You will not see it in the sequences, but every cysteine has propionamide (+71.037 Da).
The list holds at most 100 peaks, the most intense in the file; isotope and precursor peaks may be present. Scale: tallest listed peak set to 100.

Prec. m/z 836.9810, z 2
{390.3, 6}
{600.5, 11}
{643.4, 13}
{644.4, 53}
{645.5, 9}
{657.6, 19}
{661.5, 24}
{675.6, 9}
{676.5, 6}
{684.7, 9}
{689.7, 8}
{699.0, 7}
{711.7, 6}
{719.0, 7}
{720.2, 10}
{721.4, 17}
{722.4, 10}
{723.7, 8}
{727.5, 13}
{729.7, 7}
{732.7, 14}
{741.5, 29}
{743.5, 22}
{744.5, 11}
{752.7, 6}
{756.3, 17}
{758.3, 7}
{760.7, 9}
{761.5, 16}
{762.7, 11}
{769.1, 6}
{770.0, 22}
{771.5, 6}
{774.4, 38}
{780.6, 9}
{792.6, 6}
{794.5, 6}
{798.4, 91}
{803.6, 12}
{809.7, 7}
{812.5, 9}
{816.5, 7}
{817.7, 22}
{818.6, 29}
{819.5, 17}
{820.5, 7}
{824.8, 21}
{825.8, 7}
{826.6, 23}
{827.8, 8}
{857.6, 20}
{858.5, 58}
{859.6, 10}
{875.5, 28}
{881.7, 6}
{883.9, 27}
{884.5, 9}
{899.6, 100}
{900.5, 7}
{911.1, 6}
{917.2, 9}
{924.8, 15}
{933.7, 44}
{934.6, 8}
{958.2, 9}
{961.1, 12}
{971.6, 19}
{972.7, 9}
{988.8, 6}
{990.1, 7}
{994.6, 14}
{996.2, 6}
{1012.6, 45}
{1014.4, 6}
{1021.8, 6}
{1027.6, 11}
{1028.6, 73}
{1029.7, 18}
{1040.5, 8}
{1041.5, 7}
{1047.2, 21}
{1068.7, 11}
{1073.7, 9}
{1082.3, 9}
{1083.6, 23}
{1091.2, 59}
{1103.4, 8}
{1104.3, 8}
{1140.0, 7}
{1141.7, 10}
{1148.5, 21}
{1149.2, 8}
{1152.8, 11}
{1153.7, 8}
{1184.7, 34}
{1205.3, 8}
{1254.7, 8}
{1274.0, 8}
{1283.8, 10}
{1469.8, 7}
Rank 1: YILVTAITPTPLGEGK
Confidence: 0.99
Modifications: none | Theoretical neutral mass: 1671.9447 Da | Mass error: +1.6 ppm
Labelled peaks: y9 = 899.6; y8 = 798.4; y10 = 1012.6; b7 = 774.4; y12 = 1184.7; b8 = 875.5; b6 = 661.5; y11 = 1083.6; b8-H2O = 857.6; b6-H2O = 643.4; y6 = 600.5; b12 or y13 = 1283.8; b10 = 1073.7; y9 iso1 = 900.5; b14 = 1469.8; y14^2+ = 699.0

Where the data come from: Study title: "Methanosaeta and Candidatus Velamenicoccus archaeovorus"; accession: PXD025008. Recorded for this sample: run type: fraction series; organism: Methanosaeta and Candidatus Velamenicoccus archaeovorus (enrichment culture); material: cells; medium: methanogenic medium with limonene as carbon source; extract: 10 000 S pellet (10kS cells); fraction: gel slice 02. The protease here was trypsin. Spectra were acquired by CID fragmentation; the instrument was LTQ Orbitrap Velos. Low-resolution MS/MS; allow 0.5 m/z on fragment masses.